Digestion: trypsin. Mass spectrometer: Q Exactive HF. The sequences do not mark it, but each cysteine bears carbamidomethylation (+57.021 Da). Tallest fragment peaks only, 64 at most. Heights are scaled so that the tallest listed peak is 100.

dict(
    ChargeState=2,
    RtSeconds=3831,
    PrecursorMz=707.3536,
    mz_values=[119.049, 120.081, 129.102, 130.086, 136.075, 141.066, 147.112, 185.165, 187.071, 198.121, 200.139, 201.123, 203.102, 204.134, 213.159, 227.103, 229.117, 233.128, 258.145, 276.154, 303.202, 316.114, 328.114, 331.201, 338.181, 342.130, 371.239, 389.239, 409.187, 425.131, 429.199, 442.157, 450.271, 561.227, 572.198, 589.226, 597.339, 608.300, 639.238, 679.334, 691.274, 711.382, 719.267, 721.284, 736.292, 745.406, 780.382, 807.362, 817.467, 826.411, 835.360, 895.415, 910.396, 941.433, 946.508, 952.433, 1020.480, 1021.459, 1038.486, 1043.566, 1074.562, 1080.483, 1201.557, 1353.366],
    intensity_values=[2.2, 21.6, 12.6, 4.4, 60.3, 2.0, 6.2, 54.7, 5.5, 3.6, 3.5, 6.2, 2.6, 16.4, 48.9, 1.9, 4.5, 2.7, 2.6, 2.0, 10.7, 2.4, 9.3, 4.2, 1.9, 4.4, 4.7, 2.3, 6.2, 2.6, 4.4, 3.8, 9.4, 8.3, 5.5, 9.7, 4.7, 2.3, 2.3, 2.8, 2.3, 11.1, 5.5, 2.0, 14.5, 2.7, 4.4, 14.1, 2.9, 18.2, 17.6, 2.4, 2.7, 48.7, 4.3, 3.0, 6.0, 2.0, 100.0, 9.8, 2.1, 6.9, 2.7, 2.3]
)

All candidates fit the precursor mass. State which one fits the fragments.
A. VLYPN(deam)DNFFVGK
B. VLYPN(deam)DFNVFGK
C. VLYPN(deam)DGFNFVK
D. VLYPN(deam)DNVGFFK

A = VLYPN(deam)DNFFVGK. How many b and y ions match? 11 for A, 9 for B, 8 for C and 8 for D.

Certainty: 0.99
Interpreted peaks: 147.11 -> y1, 204.13 -> y2, 303.20 -> y3, 450.27 -> y4, 597.34 -> y5, 711.38 -> y6, 826.41 -> y7, 941.43 -> y8, 1038.49 -> y9, 1201.56 -> y10, 213.16 -> b2, 129.10 -> y1-H2O, 130.09 -> y1-NH3, 1020.48 -> y9-H2O, 1021.46 -> y9-NH3, 185.17 -> a2, 328.11 -> int PN(deam)D, 409.19 -> int NFF, 442.16 -> int PN(deam)DN, 589.23 -> int PN(deam)DNF, 736.29 -> int PN(deam)DNFF, 120.08 -> F immonium, 136.08 -> Y immonium